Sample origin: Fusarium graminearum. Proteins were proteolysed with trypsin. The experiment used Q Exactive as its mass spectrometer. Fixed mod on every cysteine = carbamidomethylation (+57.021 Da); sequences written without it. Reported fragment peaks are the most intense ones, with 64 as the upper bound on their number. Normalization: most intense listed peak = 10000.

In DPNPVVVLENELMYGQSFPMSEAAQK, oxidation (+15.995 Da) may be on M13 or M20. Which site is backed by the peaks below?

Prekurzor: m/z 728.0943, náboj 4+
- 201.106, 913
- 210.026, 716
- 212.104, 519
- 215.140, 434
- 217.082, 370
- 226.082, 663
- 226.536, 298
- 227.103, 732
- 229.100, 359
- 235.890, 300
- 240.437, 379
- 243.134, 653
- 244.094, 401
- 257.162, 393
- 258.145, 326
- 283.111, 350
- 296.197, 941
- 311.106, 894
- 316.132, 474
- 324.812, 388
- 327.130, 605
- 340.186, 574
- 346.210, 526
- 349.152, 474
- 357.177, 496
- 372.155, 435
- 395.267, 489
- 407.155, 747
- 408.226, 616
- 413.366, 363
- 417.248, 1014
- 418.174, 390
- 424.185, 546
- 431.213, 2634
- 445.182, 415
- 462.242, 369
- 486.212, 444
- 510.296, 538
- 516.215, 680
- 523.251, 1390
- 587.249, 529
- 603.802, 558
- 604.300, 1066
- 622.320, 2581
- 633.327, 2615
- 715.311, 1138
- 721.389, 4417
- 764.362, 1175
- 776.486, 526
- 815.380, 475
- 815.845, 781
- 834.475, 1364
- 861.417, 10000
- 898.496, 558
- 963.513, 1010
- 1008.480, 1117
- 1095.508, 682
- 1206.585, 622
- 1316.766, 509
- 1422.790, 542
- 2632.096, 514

Site assignment: M13 (DPNPVVVLENELM[Oxidation]YGQSFPMSEAAQK). Putting the modification on M13 matches y8²⁺ at 431.213, y7 at 764.362 and y8 at 861.417; putting it on M20 does not.

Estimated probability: 0.99
Peak assignments:
201.11 internal-PM-CO
212.10 internal-PN
215.14 internal-LE-CO
217.08 internal-SE
226.08 internal-EN-H2O
229.10 internal-PM
243.13 internal-LE
244.09 internal-EN
257.16 y2-H2O
258.15 y2-NH3
283.11 internal-M[Oxidation]Y-CO
296.20 internal-PVV
311.11 internal-M[Oxidation]Y
316.13 internal-PMS
327.13 b3
346.21 y3
349.15 internal-YGQ
357.18 internal-LEN
395.27 internal-PVVV
407.16 b4-NH3
408.23 internal-PNPV
417.25 y4
424.19 b4
431.21 y8²⁺
516.22 internal-PMSEA
523.25 b5
587.25 internal-PMSEAA
604.30 b6-H2O
622.32 b6
633.33 y6
721.39 b7
764.36 y7
834.48 b8
861.42 y8
963.51 b9
1008.48 y9
1095.51 y10
1206.59 b11